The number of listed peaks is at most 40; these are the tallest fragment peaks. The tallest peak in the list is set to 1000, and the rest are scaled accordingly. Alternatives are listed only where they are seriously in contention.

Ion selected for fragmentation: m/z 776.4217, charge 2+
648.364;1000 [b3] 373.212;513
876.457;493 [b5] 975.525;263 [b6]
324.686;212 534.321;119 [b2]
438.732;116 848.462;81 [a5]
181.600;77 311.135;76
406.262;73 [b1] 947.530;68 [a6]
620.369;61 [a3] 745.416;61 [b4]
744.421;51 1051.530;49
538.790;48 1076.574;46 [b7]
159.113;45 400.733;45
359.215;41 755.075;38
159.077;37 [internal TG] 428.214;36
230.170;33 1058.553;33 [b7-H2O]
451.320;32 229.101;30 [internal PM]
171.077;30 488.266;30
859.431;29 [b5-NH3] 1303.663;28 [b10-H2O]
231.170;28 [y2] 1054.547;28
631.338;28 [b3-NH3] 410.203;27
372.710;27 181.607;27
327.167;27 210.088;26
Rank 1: (+304.21)-TQNPMVTGTSVL
Match probability: 99%
Calculated mass: 1550.8299 Da
Precursor error: -0.7 ppm
Intensity explained: 60%
Protein: Proteasome subunit beta type-4 (Psmb4, P99026)
Measured neutral mass: 1550.829 Da
Termini: one end was not made by the enzyme
Order taken from the database: G8-S10, V11-L12

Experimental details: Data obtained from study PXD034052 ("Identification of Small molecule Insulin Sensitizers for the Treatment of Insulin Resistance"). The sample is from Mus musculus. The protease used was trypsin. Acquisition: HCD on Orbitrap Eclipse.